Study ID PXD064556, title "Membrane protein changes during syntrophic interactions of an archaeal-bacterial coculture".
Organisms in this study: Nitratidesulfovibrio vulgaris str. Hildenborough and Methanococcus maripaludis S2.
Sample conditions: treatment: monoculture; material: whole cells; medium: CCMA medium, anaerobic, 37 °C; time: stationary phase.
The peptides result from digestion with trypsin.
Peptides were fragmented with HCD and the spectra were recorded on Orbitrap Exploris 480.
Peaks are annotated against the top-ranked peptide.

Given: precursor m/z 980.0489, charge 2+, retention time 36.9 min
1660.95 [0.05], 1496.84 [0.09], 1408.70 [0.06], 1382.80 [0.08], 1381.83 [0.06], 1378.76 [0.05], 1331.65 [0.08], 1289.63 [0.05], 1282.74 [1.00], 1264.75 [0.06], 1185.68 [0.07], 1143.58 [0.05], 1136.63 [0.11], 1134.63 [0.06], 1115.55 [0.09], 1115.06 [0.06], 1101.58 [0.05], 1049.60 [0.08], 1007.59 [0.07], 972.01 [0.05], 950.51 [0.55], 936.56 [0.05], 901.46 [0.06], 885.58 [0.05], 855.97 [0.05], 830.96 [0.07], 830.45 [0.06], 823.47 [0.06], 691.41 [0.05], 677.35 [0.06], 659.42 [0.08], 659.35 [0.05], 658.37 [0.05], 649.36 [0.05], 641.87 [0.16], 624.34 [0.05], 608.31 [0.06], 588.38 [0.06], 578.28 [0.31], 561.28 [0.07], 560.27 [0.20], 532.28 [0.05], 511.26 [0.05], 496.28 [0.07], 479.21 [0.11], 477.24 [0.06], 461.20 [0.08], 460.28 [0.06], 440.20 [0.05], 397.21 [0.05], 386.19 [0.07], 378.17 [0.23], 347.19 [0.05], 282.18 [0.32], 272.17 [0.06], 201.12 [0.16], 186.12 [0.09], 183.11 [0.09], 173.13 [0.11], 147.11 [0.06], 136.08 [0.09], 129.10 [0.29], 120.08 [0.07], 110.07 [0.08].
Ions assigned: {"1282.74": "y(12)", "282.18": "b(3)-H2O", "578.28": "b(5)", "129.10": "y(1)-H2O", "378.17": "internal VYD", "560.27": "b(5)-H2O", "641.87": "y(12)++", "201.12": "b(2)", "173.13": "a(2)", "479.21": "internal TVYD", "183.11": "b(2)-H2O", "136.08": "imm(Y)", "1496.84": "y(14)", "659.42": "y(6)", "830.96": "y(15)++ isotope", "1185.68": "y(11)", "1381.83": "y(13)", "477.24": "internal VYDV", "830.45": "y(15)++", "460.28": "y(4)", "677.35": "b(6)", "147.11": "y(1)", "588.38": "y(5)", "1264.75": "y(12)-H2O", "691.41": "y(13)++", "649.36": "a(6)", "659.35": "b(6)-H2O", "624.34": "internal PANDLI", "347.19": "y(3)", "885.58": "y(8)"}
First choice: VTVYDVPANDLIAKLAEK (almost certain, 99%)
PTMs: none
Error: +5.5 ppm
Matched intensity: 61%
Bond coverage: 12 of 17
Protein match: Small ribosomal subunit protein eS19 (rps19e, Q6M0W2)
Location: 2-19
Organism: Methanococcus maripaludis